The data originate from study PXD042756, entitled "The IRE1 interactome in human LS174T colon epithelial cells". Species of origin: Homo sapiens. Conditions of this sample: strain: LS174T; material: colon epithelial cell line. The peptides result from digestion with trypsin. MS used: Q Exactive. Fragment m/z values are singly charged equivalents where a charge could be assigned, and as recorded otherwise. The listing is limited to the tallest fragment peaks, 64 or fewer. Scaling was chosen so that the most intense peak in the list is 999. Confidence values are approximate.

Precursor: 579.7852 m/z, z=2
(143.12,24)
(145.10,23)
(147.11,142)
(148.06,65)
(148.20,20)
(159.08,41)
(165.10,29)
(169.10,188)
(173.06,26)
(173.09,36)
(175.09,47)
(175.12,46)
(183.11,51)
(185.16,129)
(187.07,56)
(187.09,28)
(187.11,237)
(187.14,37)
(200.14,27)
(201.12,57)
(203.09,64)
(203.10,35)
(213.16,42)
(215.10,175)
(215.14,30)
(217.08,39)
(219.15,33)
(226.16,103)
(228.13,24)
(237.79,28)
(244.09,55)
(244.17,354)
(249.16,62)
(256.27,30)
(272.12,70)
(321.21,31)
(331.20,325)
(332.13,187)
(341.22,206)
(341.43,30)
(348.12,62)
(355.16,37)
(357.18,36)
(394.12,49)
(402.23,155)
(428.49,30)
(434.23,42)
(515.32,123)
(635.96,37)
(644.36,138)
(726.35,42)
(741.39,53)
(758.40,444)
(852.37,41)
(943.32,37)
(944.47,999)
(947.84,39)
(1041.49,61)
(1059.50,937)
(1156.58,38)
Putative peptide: VDGENELASPK 99%
Mods: none | Error: -0.5 ppm | Intensity explained: 68% | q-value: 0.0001 | Organism: Homo sapiens | Peptide ends: one end was not made by the enzyme | Residues the ladder does not order: none
Peak assignments: y1 (147.11), internal AS (159.08), internal DG (173.06), internal GE (187.07), a2 (187.11), b2 (215.10), y2-H2O (226.16), internal EN (244.09), y2 (244.17), y5-H2O 2+ (249.16), b3 (272.12), y3 (331.20), internal NEL (357.18), y4 (402.23), y5 (515.32), y6 (644.36), y7 (758.40), y9 (944.47), y10-H2O (1041.49), y10 (1059.50)